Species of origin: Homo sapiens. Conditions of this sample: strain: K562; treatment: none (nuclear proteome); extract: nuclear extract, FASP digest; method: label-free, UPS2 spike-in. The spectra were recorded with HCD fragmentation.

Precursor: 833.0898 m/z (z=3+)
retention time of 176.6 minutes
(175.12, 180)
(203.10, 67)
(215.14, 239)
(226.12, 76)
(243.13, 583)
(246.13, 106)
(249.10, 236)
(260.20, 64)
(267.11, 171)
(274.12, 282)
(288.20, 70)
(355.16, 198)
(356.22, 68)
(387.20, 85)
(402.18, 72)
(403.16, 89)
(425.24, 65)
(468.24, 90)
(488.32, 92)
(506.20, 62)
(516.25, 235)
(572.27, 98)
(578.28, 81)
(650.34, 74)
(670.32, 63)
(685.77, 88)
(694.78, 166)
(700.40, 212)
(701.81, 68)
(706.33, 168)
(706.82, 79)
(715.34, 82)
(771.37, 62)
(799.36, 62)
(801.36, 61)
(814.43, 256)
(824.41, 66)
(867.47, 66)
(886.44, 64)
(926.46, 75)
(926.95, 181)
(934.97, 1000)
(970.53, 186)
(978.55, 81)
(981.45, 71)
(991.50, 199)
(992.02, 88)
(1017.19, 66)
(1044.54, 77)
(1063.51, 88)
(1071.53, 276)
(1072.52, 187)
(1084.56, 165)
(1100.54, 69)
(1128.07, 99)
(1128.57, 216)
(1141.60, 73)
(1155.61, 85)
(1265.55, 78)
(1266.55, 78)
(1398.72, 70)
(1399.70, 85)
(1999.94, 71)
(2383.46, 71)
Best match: LEIC[+57.0215]LPTEEEKANGVNPDSLLR
P(correct): 0.99
Theoretical neutral mass: 2496.2530 Da; Precursor error: -2.2 ppm; Precursor neutral mass: 2496.248 Da; Residues the ladder does not order: L1-E2, T7-K11, G14-N16, P17-D18, S19-L20
Annotation: {"934.97": "y17++", "243.13": "b2", "274.12": "internal IC[+57.0215]", "1071.53": "y19++", "215.14": "a2", "516.25": "b4", "1128.57": "y20++ 13C", "700.40": "y6", "991.50": "y18++", "970.53": "y9", "175.12": "y1", "1084.56": "y10", "246.13": "internal IC[+57.0215]-CO", "1128.07": "y20++", "488.32": "y4", "403.16": "internal EIC[+57.0215]", "1155.61": "y11", "387.20": "internal IC[+57.0215]L", "926.46": "y17-NH3++", "288.20": "y2", "356.22": "b3", "886.44": "y16++"}